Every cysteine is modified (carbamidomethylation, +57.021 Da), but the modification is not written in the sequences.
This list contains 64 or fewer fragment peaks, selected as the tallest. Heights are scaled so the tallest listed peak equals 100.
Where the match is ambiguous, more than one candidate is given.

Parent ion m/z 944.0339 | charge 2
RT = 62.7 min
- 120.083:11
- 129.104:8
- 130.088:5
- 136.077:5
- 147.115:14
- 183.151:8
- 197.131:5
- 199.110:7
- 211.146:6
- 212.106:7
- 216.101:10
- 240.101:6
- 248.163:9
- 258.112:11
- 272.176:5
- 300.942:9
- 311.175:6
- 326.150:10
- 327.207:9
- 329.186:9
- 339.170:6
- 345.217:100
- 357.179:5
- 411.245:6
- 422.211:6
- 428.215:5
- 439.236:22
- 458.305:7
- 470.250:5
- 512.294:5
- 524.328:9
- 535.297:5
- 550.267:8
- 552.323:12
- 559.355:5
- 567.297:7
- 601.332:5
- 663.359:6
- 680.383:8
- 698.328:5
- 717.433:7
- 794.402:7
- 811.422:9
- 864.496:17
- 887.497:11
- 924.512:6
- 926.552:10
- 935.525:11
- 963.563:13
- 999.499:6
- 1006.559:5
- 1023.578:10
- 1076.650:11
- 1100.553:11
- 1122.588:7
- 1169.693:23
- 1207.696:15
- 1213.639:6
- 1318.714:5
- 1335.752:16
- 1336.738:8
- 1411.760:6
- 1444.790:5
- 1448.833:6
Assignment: LPNNLQMLVFSATIPTK
Match confidence: 0.99
Error: +10.4 ppm
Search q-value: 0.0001
Source protein: DEAD-box ATP-dependent RNA helicase CshB (cshB, A0AAW9K4T5)
Protein positions: 176-192
Measured neutral mass: 1886.053 Da
Order taken from the database: S11-A12
Assignments:
ion	m/z
y1	147.115
y2	248.163
y3	345.217
y4	458.305
y5	559.355
y7	717.433
y8	864.496
y9	963.563
y10	1076.650
y11	1207.696
y12	1335.752
y13	1448.833
y16++	887.497
b2	211.146
b4	439.236
b5	552.323
b6	680.383
b7	811.422
b8	924.512
b9	1023.578
y1-H2O	129.104
y1-NH3	130.088
y3-H2O	327.207
y12-NH3	1318.714
b4-NH3	422.211
b5-NH3	535.297
b6-NH3	663.359
b7-NH3	794.402
b9-NH3	1006.559
b13-H2O	1411.760
a2	183.151
a5	524.328
prec-NH3++	935.525
PT internal	199.110
PN internal	212.106
PNN internal	326.150
PNNLQ internal	567.297
Imm-F	120.083

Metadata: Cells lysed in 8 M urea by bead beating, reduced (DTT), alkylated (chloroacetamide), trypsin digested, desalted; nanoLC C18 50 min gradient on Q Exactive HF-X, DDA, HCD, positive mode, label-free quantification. Enzyme: trypsin. Run on Q Exactive HF-X, fragmented with HCD.